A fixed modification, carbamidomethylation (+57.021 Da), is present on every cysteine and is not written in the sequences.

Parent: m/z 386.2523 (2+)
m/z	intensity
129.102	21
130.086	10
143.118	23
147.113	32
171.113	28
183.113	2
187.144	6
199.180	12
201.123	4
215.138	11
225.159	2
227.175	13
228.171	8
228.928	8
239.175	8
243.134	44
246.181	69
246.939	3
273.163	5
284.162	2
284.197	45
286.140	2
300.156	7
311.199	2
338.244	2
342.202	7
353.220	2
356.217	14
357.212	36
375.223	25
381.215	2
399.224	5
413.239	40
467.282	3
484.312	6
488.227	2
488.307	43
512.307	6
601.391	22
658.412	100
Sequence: LGLLEVK, almost certain
Molecular formula: C36H66N8O10; Theoretical neutral mass: 770.4902 Da; Error: -0.2 ppm; Intensity explained: 88%; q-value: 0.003; Order not fixed by the main ion series: none
Ions assigned: {"y6": 658.412, "y2": 246.181, "b3": 284.197, "internal-LE": 243.134, "y4": 488.307, "internal-GLLE": 413.239, "y3-H2O": 357.212, "y1": 147.113, "b2": 171.113, "y3": 375.223, "a2": 143.118, "y5": 601.391, "y1-H2O": 129.102, "internal-LLE": 356.217, "internal-LL": 227.175, "internal-LL-CO": 199.180, "internal-LE-CO": 215.138, "y1-NH3": 130.086, "y2-H2O": 228.171, "internal-LEV": 342.202}

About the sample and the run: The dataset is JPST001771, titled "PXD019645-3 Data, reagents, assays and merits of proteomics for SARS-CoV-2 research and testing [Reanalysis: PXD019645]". The sample: material: cells. Digest: trypsin. Instrument used: Orbitrap Fusion Lumos.